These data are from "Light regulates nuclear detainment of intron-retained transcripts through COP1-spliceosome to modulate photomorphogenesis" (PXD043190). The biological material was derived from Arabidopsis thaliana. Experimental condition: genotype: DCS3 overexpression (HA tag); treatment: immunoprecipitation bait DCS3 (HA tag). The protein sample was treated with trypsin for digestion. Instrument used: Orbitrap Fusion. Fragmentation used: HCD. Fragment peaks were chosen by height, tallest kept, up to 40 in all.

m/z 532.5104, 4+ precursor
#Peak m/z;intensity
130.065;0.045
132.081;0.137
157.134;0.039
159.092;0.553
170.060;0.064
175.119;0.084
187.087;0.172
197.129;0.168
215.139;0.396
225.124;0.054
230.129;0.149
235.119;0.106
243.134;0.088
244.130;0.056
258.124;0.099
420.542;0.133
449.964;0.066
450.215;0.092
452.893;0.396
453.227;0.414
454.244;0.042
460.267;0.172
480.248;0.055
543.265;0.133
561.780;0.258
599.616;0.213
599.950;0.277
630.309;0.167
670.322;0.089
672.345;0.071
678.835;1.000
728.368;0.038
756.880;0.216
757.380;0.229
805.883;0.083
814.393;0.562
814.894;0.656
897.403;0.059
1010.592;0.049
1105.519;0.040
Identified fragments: {"immonium W": 159.092, "y1": 175.119, "int VP": 197.129, "a2": 215.139, "b2-H2O": 225.124, "int AW-CO": 230.129, "int PH": 235.119, "b2": 243.134, "int AW": 258.124, "y9 3+": 420.542, "y10 3+": 452.893, "y10 3+ isotope": 453.227, "y3": 460.267, "y7 2+": 480.248, "y13 3+": 543.265, "y8 2+": 561.780, "y9 2+": 630.309, "y10-NH3 2+": 670.322, "y5": 672.345, "y10 2+": 678.835, "y11 2+": 728.368, "y12 2+": 756.880, "y12 2+ isotope": 757.380, "y13-NH3 2+": 805.883, "y13 2+": 814.393, "y13 2+ isotope": 814.894, "y8-NH3": 1105.519}
Sequence: ELAWN[Deamidated]GVPHYMRPDVWR 98%
Precursor mass error: -1.5 ppm; Bond coverage: 11 of 16; Protein match: (thale cress) hypothetical protein (At2g30710, A0A178VNP5); Location: 138-154; Order taken from the database: E1-L2, A3-W4, M11-R12, P13-D14, V15-W16